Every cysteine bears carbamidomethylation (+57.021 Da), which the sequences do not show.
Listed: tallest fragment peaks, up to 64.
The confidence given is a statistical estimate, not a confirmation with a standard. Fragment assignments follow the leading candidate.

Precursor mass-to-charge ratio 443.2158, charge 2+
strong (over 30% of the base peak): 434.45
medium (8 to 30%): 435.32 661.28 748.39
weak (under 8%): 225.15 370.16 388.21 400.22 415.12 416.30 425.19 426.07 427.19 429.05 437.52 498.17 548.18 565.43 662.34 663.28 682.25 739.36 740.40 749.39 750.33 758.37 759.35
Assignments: 388.21 -> y4, 548.18 -> y5, 661.28 -> y6, 748.39 -> y7, 225.15 -> b2, 498.17 -> b4, 682.25 -> b6, 739.36 -> b7, 434.45 -> precursor-H2O²⁺, 662.34 -> y6 iso1, 749.39 -> y7 iso1
Candidate: HSICPSGK
Match confidence: very strong
Modified residues: only the fixed ones; Calculated monoisotopic mass: 884.4174 Da; Precursor error: -0.4 ppm; Bond coverage: 6 of 7; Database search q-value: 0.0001; Source protein: Peptidyl-prolyl cis-trans isomerase C (ppiC, P0A9L7); Protein positions: 38-45; Precursor neutral mass: 884.417 Da

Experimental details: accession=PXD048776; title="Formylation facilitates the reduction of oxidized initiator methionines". This sample is of Escherichia coli origin. Sample conditions: method: C18 nanoLC, Orbitrap Fusion Lumos, positive mode, DDA CID. Proteolysis was carried out with trypsin. Fragmentation was done with CID. Low-resolution MS/MS; allow 0.5 m/z on fragment masses.